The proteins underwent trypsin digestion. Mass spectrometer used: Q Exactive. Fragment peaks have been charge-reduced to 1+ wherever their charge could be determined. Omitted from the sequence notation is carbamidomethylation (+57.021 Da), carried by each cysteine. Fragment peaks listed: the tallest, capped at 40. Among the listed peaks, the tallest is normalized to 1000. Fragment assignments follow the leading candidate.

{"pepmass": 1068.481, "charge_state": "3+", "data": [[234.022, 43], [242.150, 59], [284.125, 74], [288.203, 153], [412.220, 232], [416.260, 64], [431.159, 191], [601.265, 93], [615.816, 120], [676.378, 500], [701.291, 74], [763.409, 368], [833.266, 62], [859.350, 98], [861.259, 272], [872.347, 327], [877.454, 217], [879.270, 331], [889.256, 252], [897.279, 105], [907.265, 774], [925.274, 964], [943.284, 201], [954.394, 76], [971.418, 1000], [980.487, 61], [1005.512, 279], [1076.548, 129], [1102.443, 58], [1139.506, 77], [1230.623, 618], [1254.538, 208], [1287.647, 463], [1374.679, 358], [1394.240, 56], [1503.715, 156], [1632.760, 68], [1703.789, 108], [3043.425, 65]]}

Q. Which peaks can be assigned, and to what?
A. y2 288.203, y3 416.260, y5 676.378, y6 763.409, y7 877.454, y8 1005.512, y9 1076.548, y11 1230.623, y11 2+ 615.816, y12 1287.647, y13 1374.679, y14 1503.715, y15 1632.760, y16 1703.789, b8 872.347, b9 971.418, b11 1139.506, b12 1254.538, b13 2+ 701.291, b9-NH3 954.394, internal-QL 242.150, internal-PAD 284.125, internal-PADM(ox) 431.159, internal-PADM(ox)VA 601.265

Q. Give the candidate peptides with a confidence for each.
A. {"NNAGERDDVPADM(ox)VAEESGPGAQNSPYQLR": 0.99}

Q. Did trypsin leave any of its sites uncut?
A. 1 altogether: after R6.

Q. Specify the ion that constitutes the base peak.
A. The signal at m/z 971.418 is annotated b9: the first 9 residues (NNAGERDDV), charge 1+.

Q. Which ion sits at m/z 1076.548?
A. The identity of the m/z 1076.548 peak is y9: the last 9 residues (AQNSPYQLR), charge 1+.